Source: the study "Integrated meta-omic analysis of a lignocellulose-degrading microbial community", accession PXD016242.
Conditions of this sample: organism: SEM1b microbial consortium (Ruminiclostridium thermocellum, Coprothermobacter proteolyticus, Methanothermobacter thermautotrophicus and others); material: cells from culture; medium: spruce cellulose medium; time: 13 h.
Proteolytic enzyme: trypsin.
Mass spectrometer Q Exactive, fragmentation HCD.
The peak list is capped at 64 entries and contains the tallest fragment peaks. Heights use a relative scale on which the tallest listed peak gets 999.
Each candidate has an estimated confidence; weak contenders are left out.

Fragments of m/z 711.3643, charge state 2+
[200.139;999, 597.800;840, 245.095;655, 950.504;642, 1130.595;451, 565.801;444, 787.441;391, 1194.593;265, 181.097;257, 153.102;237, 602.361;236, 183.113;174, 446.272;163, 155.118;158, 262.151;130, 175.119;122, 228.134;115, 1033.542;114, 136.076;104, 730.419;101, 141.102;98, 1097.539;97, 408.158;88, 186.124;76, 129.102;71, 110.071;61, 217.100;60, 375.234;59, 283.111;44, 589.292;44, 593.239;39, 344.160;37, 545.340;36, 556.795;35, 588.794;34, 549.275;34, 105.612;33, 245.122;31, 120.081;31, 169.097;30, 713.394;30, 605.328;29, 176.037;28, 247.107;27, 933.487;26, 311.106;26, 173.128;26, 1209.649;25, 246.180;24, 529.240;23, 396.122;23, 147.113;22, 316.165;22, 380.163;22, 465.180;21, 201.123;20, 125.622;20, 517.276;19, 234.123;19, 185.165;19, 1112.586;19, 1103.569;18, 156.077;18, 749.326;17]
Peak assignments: 175.12 = y(1), 262.15 = y(2), 375.23 = y(3), 446.27 = y(4), 545.34 = y(5), 602.36 = y(6), 730.42 = y(7), 787.44 = y(8), 950.50 = y(9), 1097.54 = y(10), 549.28 = y(10) 2+, 1194.59 = y(11), 597.80 = y(11) 2+, 228.13 = b(2), 245.12 = y(2)-NH3, 713.39 = y(7)-NH3, 1033.54 = y(10)-CH4SO, 517.28 = y(10)-CH4SO 2+, 1130.60 = y(11)-CH4SO, 565.80 = y(11)-CH4SO 2+, 588.79 = y(11)-H2O 2+, 589.29 = y(11)-NH3 2+, 200.14 = a(2), 173.13 = internal LS-CO, 183.11 = internal LS-H2O, 201.12 = internal LS, 217.10 = internal PM(ox)-CO, 245.10 = internal PM(ox), 283.11 = internal M(ox)Y-CO, 311.11 = internal M(ox)Y, 408.16 = internal PM(ox)Y, 465.18 = internal PM(ox)YG, 593.24 = internal PM(ox)YGQ, 136.08 = immonium Y
Rank 1: NIPM(ox)YGQGVALSR 99%
Chemical formula: C61H100N18O19S; Monoisotopic mass: 1420.7133 Da; Mass error: +0.5 ppm; Cleavages seen: 11 of 12; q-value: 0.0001; Species: Coprothermobacter proteolyticus; Order taken from the database: N1-I2